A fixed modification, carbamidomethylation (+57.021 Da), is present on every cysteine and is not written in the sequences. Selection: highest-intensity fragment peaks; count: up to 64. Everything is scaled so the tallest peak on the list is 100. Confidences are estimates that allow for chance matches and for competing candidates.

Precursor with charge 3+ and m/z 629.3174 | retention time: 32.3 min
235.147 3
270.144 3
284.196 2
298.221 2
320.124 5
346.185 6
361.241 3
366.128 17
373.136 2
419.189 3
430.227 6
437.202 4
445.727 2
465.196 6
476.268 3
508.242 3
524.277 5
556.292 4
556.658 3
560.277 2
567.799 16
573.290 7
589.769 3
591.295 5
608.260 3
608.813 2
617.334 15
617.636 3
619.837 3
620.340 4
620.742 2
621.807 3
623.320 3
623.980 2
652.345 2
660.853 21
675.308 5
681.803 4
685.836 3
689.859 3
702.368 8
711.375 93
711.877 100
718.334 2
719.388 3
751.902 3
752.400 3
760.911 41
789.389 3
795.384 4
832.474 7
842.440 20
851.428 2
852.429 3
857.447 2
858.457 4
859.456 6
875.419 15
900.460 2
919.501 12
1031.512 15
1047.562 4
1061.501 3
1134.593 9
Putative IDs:
#1 SDYVTSVSQSLKDDTLK (0.99)
Modified residues: none; Formula: C80H132N20O32; Calculated mass: 1884.9317 Da; Intensity explained: 71%; Backbone bonds with an ion: 13 of 16; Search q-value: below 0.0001; Neutral mass: 1884.930 Da; Order not fixed by the main ion series: S1-D2, T15-K17
Identified fragments:
- 361.241: y3
- 476.268: y4
- 591.295: y5
- 719.388: y6
- 832.474: y7
- 919.501: y8
- 1047.562: y9
- 1134.593: y10
- 567.799: y10(2+)
- 617.334: y11(2+)
- 660.853: y12(2+)
- 711.375: y13(2+)
- 760.911: y14(2+)
- 842.440: y15(2+)
- 366.128: b3
- 465.196: b4
- 573.290: y5-H2O
- 702.368: y6-NH3
- 751.902: y14-H2O(2+)
- 752.400: y14-NH3(2+)
- 437.202: a4
- 711.877: y13(2+) 13C

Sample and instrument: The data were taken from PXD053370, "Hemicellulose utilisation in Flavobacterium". The sample analysed here came from Flavobacterium sp. F52. The enzyme used for digestion was trypsin. Instrument: Orbitrap Fusion.